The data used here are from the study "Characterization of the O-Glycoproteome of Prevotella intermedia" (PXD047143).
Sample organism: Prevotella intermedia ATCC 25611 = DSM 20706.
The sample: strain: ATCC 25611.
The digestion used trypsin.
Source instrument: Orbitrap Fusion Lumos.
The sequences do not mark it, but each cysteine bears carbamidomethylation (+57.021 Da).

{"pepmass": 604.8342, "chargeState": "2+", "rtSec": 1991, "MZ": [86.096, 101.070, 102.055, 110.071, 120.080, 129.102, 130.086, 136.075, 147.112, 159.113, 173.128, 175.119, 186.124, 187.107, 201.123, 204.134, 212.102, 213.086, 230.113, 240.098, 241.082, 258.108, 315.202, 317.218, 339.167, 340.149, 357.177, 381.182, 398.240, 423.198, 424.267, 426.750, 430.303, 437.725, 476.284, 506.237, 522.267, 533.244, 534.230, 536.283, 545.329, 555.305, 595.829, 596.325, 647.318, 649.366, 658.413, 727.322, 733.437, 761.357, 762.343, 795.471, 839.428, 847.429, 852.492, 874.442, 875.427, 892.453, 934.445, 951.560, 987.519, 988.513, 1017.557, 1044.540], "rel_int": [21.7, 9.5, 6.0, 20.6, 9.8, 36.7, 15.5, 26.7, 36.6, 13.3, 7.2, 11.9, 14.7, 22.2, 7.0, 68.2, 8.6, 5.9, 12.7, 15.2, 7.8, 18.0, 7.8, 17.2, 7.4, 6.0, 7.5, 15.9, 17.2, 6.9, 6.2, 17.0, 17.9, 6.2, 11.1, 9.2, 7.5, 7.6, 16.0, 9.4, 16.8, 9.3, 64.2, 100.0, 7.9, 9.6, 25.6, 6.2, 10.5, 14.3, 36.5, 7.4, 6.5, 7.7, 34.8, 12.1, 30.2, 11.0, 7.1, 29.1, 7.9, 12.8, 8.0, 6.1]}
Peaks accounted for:
147.112,y1
204.134,y2
317.218,y3
430.303,y4
545.329,y5
658.413,y6
795.471,y7
398.240,y7^2
852.492,y8
426.750,y8^2
951.560,y9
476.284,y9^2
258.108,b2
357.177,b3
892.453,b8
129.102,y1-H2O
130.086,y1-NH3
186.124,y2-H2O
187.107,y2-NH3
240.098,b2-H2O
241.082,b2-NH3
339.167,b3-H2O
340.149,b3-NH3
533.244,b5-H2O
534.230,b5-NH3
647.318,b6-NH3
761.357,b7-H2O
762.343,b7-NH3
381.182,b7-H2O^2
874.442,b8-H2O
875.427,b8-NH3
437.725,b8-H2O^2
987.519,b9-H2O
988.513,b9-NH3
1044.540,b10-H2O
101.070,a1
230.113,a2
595.829,precursor-H2O^2
596.325,precursor-NH3^2
423.198,internal EVGH
86.096,immonium L/I
102.055,immonium E
110.071,immonium H
Best match: QEVGHIDLLGK (99%)
Modifications: none
Molecular formula: C53H89N15O17
Bond coverage: 9 of 10
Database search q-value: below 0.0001
Neutral mass: 1207.654 Da